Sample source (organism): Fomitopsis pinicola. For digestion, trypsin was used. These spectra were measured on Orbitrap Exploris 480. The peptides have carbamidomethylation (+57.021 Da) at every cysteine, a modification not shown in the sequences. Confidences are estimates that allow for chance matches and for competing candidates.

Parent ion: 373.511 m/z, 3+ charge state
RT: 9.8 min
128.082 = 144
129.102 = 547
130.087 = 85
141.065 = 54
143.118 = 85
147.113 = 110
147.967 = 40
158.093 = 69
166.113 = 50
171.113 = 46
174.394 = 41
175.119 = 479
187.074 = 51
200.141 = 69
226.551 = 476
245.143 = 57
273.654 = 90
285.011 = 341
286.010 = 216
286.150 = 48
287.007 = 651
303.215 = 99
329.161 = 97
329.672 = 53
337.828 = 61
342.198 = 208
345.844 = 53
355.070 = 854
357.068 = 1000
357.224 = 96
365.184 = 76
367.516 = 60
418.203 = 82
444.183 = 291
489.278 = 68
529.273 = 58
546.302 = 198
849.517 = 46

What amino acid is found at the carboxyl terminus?
Lysine, K.

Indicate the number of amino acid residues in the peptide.
Number of residues: 10.

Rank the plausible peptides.
RGDDEGGERK, firm, 99%

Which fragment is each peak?
147.113,y1+
303.215,y2+
489.278,y4+
245.143,y4++
546.302,y5+
273.654,y5++
329.161,b3+
444.183,b4+
129.102,y1-H2O+
130.087,y1-NH3+
529.273,y5-NH3+